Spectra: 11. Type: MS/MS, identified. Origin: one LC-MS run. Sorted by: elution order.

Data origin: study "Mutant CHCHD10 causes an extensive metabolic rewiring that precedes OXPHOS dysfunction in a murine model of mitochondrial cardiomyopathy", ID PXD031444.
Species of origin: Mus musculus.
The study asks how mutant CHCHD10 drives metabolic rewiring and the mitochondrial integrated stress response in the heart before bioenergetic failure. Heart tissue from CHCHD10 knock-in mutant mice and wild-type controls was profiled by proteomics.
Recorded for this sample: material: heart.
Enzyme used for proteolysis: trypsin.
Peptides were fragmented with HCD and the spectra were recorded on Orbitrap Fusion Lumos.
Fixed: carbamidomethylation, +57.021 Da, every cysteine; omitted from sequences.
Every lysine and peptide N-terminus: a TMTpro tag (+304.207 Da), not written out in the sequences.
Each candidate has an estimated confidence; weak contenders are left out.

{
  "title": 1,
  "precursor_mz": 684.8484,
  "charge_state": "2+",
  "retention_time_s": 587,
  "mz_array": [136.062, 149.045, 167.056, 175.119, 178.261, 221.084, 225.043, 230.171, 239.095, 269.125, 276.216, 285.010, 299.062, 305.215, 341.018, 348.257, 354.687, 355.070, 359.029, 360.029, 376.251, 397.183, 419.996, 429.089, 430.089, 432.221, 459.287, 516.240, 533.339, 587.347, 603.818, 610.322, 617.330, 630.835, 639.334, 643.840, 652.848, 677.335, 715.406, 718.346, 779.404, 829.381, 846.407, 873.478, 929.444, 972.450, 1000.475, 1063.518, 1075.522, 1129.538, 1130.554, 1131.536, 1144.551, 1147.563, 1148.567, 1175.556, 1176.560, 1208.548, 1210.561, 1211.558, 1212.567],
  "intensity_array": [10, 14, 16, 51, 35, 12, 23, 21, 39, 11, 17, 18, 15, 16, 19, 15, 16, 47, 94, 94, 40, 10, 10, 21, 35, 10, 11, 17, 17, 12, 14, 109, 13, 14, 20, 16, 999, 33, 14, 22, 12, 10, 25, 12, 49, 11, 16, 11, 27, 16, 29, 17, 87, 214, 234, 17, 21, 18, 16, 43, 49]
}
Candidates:
  AM[Oxidation]QGAGTQER - 0.90
Precursor mass error: +2.5 ppm
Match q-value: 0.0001
Neutral mass: 1367.682 Da
Order taken from the database: G4-A5, G6-T7, Q8-E9
Interpreted peaks:
mz,ion
175.119,y1
305.215,intact tag
348.257,a1
376.251,b1
432.221,y3
459.287,b2-CH4SO
516.240,y4-NH3
587.347,b3-CH4SO
652.848,parent-CH4SO++
715.406,b5-CH4SO
718.346,y7
779.404,b5
829.381,y8-NH3
846.407,y8
873.478,b7-CH4SO
929.444,y9-CH4SO
1176.560,b9-H2O

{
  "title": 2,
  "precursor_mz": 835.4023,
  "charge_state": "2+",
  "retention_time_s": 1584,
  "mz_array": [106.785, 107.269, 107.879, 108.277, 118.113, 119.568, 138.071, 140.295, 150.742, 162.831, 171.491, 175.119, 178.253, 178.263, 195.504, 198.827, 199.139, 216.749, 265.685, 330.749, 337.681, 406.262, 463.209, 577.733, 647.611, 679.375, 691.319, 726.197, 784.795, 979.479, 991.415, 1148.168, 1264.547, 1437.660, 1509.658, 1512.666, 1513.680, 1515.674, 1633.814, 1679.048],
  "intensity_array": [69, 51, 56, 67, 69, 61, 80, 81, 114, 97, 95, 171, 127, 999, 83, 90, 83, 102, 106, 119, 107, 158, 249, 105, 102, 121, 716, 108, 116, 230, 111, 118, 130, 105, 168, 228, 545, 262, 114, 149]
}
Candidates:
  TWSQGDVECQR - 0.99
Precursor mass error: +3.0 ppm
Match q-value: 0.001
Neutral mass: 1668.790 Da
Order taken from the database: W2-S3, Q4-D6, V7-E8, C9-Q10
Interpreted peaks:
mz,ion
175.119,y1
406.262,b1
463.209,y3
679.375,b3
691.319,y5
979.479,b6
1264.547,y10

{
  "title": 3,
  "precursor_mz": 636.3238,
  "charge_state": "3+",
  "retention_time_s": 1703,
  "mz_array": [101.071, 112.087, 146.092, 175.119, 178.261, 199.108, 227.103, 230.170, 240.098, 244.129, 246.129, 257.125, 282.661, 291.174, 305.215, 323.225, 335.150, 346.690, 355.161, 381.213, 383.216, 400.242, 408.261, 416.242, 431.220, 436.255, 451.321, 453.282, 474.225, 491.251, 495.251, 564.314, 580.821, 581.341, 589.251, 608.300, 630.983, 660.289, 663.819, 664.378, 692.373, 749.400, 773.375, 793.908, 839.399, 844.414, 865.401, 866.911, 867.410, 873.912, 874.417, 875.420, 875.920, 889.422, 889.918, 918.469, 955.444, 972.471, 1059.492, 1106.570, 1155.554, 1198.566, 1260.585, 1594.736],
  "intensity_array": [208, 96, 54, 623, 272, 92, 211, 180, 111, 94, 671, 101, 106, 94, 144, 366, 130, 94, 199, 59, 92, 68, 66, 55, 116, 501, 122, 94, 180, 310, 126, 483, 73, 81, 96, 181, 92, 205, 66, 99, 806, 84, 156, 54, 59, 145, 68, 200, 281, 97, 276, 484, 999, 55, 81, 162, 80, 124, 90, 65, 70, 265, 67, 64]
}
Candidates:
  MQQPEQALADCRR - 0.99
Precursor mass error: +1.1 ppm
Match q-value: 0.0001
Neutral mass: 1905.950 Da
Order taken from the database: P4-E5, A7-D10, C11-R12
Interpreted peaks:
mz,ion
101.071,imm Q
112.087,imm R-NH3
175.119,y1
199.108,int. PE-CO
227.103,int. PE
246.129,y3++
257.125,int. QQ
305.215,intact tag
355.161,int. QPE
408.261,a1
431.220,y7++
436.255,b1
474.225,y3-NH3
491.251,y3
495.251,y8++
564.314,b2
589.251,y4-NH3
608.300,y10++
660.289,y5-NH3
663.819,y11-NH3++
664.378,a3
692.373,b3
773.375,y6-NH3
844.414,y7-NH3
918.469,b5
972.471,y8-NH3
1198.566,y10-NH3

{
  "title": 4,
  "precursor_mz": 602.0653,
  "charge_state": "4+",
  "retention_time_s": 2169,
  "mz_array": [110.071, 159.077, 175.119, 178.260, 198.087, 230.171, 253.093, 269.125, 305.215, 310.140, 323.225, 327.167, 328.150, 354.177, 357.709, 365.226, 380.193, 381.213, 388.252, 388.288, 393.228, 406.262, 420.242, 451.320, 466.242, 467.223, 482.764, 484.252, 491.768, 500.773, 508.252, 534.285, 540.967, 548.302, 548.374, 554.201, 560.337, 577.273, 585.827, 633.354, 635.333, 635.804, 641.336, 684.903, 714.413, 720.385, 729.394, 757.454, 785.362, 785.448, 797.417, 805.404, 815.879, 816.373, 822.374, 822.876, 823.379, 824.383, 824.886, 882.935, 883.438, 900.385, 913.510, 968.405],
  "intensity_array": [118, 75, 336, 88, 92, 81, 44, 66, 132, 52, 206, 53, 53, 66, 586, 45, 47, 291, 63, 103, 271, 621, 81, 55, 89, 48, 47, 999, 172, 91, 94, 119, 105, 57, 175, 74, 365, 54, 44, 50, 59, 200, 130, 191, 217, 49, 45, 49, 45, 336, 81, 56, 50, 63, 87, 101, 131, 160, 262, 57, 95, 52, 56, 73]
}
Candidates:
  DQSSTLKHDWDPPDR - 0.99
Precursor mass error: +2.2 ppm
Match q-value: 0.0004
Neutral mass: 2404.232 Da
Order taken from the database: S4-K7, W10-D11, P12-D14
Interpreted peaks:
mz,ion
110.071,imm H
175.119,y1
305.215,intact tag
310.140,int. DPP
420.242,b1
466.242,y4-H2O
467.223,y4-NH3
484.252,y4
540.967,b9+++
548.302,b2
554.201,int. HDWD
635.333,b3
641.336,b11+++
684.903,b7++
785.362,y6
805.404,b5-H2O
900.385,y7

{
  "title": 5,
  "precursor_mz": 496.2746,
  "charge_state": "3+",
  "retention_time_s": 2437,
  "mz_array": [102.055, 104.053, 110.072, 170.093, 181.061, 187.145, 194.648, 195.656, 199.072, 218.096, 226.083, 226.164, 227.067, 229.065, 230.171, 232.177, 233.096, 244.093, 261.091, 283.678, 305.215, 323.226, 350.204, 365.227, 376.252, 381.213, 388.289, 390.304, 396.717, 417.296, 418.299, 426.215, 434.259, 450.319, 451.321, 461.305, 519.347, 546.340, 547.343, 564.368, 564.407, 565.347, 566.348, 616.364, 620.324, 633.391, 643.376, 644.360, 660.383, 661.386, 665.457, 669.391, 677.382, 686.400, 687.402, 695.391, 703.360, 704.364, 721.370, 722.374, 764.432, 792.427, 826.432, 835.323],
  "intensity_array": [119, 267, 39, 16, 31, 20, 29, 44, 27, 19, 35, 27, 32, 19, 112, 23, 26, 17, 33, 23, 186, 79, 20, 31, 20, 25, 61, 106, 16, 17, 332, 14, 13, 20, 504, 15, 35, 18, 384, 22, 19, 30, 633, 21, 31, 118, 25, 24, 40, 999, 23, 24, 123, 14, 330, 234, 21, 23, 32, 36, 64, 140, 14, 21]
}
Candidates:
  IENMEDK - 0.99
Precursor mass error: +1.7 ppm
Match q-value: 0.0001
Neutral mass: 1485.802 Da
Order taken from the database: none
Interpreted peaks:
mz,ion
102.055,imm E
104.053,imm M
226.083,int. EN-H2O
226.164,y1++
233.096,int. ME-CO
244.093,int. EN
261.091,int. ME
283.678,y2++
305.215,intact tag
390.304,a1
418.299,b1
451.321,y1
519.347,a2
547.343,b2
566.348,y2
633.391,a3
643.376,b3-H2O
644.360,b3-NH3
661.386,b3
677.382,y3-H2O
695.391,y3
764.432,a4
792.427,b4
826.432,y4

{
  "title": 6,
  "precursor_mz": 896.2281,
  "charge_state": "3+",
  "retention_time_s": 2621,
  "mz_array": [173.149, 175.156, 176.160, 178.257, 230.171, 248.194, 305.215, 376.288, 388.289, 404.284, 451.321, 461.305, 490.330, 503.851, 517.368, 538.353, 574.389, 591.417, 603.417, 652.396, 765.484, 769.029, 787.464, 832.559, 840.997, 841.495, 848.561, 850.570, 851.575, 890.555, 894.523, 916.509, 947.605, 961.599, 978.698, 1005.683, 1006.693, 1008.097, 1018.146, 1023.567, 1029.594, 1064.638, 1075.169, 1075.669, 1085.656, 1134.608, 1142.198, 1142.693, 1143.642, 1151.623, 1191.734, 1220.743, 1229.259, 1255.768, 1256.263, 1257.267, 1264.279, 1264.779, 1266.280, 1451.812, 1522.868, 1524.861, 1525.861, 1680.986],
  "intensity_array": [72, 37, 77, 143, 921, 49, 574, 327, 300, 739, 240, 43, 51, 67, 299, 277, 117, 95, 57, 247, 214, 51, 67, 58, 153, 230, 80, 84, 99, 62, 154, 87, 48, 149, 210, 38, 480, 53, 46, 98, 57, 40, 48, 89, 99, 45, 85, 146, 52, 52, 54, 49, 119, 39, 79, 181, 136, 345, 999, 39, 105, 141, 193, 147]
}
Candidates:
  VLGKPKQEELNSK - 0.99
Precursor mass error: +3.3 ppm
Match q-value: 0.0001
Neutral mass: 2685.662 Da
Order taken from the database: P5-K6
Interpreted peaks:
mz,ion
305.215,intact tag
376.288,a1
404.284,b1
451.321,y1
503.851,b4++
517.368,b2
538.353,y2
574.389,b3
603.417,int. LGK
652.396,y3
765.484,y4
787.464,int. PKQE
832.559,b7++
840.997,y9++
841.495,y9++ M+1
890.555,parent-NH3+++
894.523,y5
916.509,int. PKQEE
961.599,b9++
978.698,a4
1006.693,b4
1018.146,b10++
1023.567,y6
1029.594,int. PKQEEL
1075.169,b11++
1075.669,b11++ M+1
1085.656,y11++
1134.608,y7-NH3
1142.198,y12++
1142.693,y12++ M+1
1151.623,y7
1680.986,y9

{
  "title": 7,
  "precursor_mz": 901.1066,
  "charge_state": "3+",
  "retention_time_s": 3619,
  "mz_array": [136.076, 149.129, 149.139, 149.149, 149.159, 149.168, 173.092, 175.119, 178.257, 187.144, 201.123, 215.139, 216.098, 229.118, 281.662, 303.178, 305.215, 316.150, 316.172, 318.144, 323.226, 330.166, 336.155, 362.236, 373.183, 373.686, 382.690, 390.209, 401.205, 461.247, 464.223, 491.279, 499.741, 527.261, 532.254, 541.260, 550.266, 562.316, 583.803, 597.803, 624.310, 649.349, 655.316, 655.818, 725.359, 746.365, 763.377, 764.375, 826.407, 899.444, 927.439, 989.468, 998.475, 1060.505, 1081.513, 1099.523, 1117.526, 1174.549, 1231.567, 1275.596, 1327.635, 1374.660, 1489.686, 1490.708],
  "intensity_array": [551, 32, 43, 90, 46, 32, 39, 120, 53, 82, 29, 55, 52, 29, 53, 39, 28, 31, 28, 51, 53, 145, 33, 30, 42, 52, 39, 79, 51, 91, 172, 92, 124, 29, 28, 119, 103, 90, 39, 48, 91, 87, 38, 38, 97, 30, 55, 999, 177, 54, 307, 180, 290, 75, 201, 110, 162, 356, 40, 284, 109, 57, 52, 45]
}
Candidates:
  GEASDYATLDVTGGAYTTYASQR - 0.99
Precursor mass error: +5.2 ppm
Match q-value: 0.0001
Neutral mass: 2700.298 Da
Order taken from the database: none
Interpreted peaks:
mz,ion
136.076,imm Y
173.092,int. AT
175.119,y1
187.144,int. TL-CO
201.123,int. VT
215.139,int. TL
216.098,int. SQ
229.118,int. LD
303.178,y2
305.215,intact tag
316.150,int. DVT
318.144,int. YAT-H2O
330.166,int. TLD
336.155,int. YAT
362.236,b1
373.183,y3-NH3
390.209,y3
401.205,int. ATLD
461.247,y4
491.279,b2
550.266,y10-H2O++
562.316,b3
624.310,y5
649.349,b4
725.359,y6
746.365,b5-H2O
764.375,b5
826.407,y7
899.444,a6
927.439,b6
989.468,y8
998.475,b7
1060.505,y9
1081.513,b8-H2O
1099.523,b8
1117.526,y10
1174.549,y11
1275.596,y12
1327.635,b10
1374.660,y13
1489.686,y14

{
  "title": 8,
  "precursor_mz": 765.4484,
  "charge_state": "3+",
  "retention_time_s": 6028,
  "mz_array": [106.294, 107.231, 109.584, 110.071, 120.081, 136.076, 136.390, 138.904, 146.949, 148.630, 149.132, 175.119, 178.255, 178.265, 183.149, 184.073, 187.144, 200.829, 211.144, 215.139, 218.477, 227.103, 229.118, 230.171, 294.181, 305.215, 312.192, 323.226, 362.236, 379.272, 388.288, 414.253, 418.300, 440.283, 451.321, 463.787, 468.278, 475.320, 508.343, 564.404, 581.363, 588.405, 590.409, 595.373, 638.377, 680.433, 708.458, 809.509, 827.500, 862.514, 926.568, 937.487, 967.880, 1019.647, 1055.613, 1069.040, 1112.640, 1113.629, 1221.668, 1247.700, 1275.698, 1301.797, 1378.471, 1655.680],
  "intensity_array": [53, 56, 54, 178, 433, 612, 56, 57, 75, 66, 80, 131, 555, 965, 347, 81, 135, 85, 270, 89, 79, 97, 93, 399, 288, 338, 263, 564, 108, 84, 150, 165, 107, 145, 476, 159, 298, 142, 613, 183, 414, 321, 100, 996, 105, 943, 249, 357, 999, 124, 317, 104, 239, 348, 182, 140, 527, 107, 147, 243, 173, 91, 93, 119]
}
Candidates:
  YIVFVEGYPLTISGK - 0.99
Precursor mass error: +0.6 ppm
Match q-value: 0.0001
Neutral mass: 2293.323 Da
Order taken from the database: P9-L10
Interpreted peaks:
mz,ion
120.081,imm F
136.076,imm Y
183.149,int. PL-CO
187.144,int. LT-CO
211.144,int. PL
215.139,int. LT
229.118,int. VE
294.181,int. PLT-H2O
305.215,intact tag
312.192,int. PLT
440.283,a1
451.321,y1
468.278,b1
508.343,y2
581.363,b2
595.373,y3
680.433,b3
708.458,y4
809.509,y5
827.500,b4
926.568,b5
1019.647,y7
1055.613,b6
1112.640,b7
1247.700,a8
1275.698,b8

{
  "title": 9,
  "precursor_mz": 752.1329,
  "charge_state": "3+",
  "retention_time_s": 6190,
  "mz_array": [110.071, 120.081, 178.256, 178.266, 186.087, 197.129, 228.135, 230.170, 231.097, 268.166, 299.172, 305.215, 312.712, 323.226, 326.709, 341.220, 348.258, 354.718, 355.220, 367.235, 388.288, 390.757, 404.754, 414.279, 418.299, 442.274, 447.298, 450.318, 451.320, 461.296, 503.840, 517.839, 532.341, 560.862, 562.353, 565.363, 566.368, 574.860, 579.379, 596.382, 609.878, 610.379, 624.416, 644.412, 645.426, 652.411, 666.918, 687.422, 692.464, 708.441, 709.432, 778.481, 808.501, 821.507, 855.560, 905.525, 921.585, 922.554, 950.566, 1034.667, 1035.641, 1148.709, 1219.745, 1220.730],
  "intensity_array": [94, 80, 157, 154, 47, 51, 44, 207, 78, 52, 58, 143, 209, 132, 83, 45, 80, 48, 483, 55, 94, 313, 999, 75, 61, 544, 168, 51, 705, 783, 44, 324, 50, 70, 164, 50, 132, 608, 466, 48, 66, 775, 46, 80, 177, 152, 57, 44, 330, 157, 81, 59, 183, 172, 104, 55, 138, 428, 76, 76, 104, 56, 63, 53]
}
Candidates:
  HPIGVLLNAITELQK - 0.99
Precursor mass error: +2.8 ppm
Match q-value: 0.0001
Neutral mass: 2253.377 Da
Order taken from the database: P2-I3
Interpreted peaks:
mz,ion
110.071,imm H
186.087,int. NA
228.135,int. LN
231.097,int. TE
268.166,int. PIG
299.172,int. LNA
305.215,intact tag
326.709,b3++
341.220,int. LLN
355.220,b4++
367.235,int. PIGV
404.754,b5++
414.279,a1
442.274,b1
451.320,y1
461.296,b6++
517.839,b7++
562.353,y2-NH3
574.860,b8++
579.379,y2
610.379,b9++
624.416,a3
652.411,b3
666.918,b10++
692.464,y3
708.441,b11-H2O++
709.432,b4
808.501,b5
821.507,y4
905.525,y5-NH3
921.585,b6
922.554,y5
1034.667,b7
1035.641,y6
1148.709,b8
1219.745,b9

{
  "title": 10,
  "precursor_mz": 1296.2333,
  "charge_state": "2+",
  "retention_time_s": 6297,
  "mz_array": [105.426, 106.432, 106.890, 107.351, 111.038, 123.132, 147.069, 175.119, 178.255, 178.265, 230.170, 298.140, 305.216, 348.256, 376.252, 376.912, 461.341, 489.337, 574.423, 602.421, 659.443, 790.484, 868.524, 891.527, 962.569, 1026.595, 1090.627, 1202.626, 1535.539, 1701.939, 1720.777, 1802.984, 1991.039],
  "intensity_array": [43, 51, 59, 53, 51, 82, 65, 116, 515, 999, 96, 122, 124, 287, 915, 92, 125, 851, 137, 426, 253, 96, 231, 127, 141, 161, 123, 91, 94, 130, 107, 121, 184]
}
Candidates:
  ALIGMTAGATGAFVGTPAEVALIR - 0.90
Precursor mass error: +1.7 ppm
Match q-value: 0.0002
Neutral mass: 2590.452 Da
Order taken from the database: G8-A9, T10-V14, G15-T16, P17-I23
Interpreted peaks:
mz,ion
175.119,y1
298.140,int. PAE
305.216,intact tag
348.256,a1
376.252,b1
461.341,a2
489.337,b2
574.423,a3
602.421,b3
659.443,b4
790.484,b5
868.524,y8
891.527,b6
962.569,b7
1026.595,y10
1090.627,b9
1802.984,b17-H2O

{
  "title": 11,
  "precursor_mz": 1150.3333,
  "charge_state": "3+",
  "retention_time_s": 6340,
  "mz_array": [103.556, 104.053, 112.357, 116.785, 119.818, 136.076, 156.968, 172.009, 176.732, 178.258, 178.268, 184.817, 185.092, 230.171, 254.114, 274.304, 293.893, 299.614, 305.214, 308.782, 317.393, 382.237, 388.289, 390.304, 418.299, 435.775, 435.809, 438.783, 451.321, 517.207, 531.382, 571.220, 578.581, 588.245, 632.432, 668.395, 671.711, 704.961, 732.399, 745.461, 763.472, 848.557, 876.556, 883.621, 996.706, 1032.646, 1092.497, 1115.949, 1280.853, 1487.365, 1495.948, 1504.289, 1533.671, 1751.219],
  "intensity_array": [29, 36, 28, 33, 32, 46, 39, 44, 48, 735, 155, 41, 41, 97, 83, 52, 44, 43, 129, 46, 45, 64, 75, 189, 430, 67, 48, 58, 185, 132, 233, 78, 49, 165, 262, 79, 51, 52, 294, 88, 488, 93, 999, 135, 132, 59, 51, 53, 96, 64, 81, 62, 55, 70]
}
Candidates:
  IITMLPSSMNAVEVYSGANGILKK - 0.90
Precursor mass error: +3.6 ppm
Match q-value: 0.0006
Neutral mass: 3447.978 Da
Order taken from the database: P6-Y15, G17-A18, N19-I21
Interpreted peaks:
mz,ion
104.053,imm M
136.076,imm Y
185.092,int. PS
305.214,intact tag
390.304,a1
418.299,b1
451.321,y1
517.207,int. PSSMN
531.382,b2
588.245,int. PSSMNA
632.432,b3
704.961,y8++
745.461,b4-H2O
763.472,b4
848.557,a5
876.556,b5
883.621,y2
996.706,y3
1280.853,y6
1495.948,y9